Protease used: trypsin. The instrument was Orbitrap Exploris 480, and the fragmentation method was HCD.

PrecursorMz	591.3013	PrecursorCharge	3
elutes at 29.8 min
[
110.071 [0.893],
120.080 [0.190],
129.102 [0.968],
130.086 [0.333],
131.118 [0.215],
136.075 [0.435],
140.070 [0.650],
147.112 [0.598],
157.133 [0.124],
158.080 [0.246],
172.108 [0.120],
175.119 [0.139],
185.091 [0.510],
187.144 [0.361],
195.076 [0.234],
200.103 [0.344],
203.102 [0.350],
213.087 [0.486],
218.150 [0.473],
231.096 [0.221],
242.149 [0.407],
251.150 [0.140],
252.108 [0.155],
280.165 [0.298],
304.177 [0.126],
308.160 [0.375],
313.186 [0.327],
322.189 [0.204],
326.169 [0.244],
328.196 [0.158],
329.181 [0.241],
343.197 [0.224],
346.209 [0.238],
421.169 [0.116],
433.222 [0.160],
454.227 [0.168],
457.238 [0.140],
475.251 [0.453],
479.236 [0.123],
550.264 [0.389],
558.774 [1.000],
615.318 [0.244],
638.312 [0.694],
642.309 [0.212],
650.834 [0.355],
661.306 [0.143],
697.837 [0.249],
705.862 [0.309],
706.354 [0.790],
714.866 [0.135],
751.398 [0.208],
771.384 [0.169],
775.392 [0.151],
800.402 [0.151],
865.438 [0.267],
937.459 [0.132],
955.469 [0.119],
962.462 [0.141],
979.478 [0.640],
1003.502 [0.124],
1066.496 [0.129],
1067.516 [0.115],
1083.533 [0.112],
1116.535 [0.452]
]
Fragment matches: immonium H = 110.071; y1-18 = 129.102; y1-17 = 130.086; immonium Y = 136.075; y1 = 147.112; QA-28 internal = 172.108; QA internal = 200.103; a2 = 203.102; b2-18 = 213.087; y2 = 218.150; b2 = 231.096; LQ internal = 242.149; IH internal = 251.150; HN internal = 252.108; LQA internal = 313.186; AIH internal = 322.189; b3-18 = 326.169; y3-18 = 328.196; y3-17 = 329.181; TLQ internal = 343.197; y3 = 346.209; YEQ internal = 421.169; y7^2+ = 433.222; b8^2+ = 454.227; y4-18 = 457.238; y4 = 475.251; IHNN internal = 479.236; y9-17^2+ = 550.264; y9^2+ = 558.774; y10^2+ = 615.318; y5 = 638.312; y11^2+ = 650.834; y12-18^2+ = 705.862; y12-17^2+ = 706.354; y12^2+ = 714.866; y6 = 751.398; y7 = 865.438; y8-17 = 962.462; y8 = 979.478; b9-18 = 1003.502; y9 = 1116.535
Peptide matches:
* ETLQAIHNNLYEQAK	0.99
Modified residues: none | Chemical formula: C77H122N22O26 | Calculated mass: 1770.8901 Da | Precursor mass error: -4.5 ppm | Explained intensity: 74% | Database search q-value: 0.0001 | Observed mass: 1770.882 Da